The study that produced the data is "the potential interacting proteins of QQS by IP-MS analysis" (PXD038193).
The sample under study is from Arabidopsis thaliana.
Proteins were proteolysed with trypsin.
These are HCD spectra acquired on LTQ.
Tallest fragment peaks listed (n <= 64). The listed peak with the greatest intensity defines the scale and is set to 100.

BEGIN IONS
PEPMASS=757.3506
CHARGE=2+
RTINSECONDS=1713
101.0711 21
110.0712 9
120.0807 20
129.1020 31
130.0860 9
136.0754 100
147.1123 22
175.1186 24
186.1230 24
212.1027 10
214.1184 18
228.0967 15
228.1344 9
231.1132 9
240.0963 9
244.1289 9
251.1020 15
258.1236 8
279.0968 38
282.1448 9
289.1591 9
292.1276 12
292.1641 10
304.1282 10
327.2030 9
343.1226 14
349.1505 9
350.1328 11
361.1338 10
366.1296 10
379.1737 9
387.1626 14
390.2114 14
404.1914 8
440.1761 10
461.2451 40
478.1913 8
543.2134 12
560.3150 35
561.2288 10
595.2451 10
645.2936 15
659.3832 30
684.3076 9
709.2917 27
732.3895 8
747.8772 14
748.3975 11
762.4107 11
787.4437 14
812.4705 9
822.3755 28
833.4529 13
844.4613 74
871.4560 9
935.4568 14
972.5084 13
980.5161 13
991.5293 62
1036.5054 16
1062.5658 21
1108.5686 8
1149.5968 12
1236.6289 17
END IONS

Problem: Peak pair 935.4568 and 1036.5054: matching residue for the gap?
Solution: The interval measures 101.0486 and matches threonine (T), residue mass 101.0477.

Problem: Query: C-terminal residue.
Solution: R, arginine.

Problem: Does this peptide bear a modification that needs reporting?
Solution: Yes, the peptide has oxidation on M11.

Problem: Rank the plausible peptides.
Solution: EGYQTLLNTDM[+15.9949]GR
Confidence: 99%

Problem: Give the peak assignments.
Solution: {"y1": 175.1186, "y3": 379.1737, "y5": 595.2451, "y6": 709.2917, "y7": 822.3755, "y8": 935.4568, "y9": 1036.5054, "b3": 350.1328, "b4": 478.1913, "y6-CH4SO": 645.2936, "y8-CH4SO": 871.4560, "y9-CH4SO": 972.5084, "y12-NH3^2": 684.3076, "b5-H2O": 561.2288, "int GYQ": 349.1505, "imm(Q)": 101.0711, "imm(Y)": 136.0754}
Probable co-eluting peptide: YDSSAFGQVVATNR, charge 2, m/z 757.87; its peaks: b2 279.0968, y2 289.1591, b3 366.1296, y4 461.2451, y5 560.3150, y6 659.3832, y7 787.4437, y8 844.4613, y9 991.5293, y10 1062.5658, y11 1149.5968, y12 1236.6289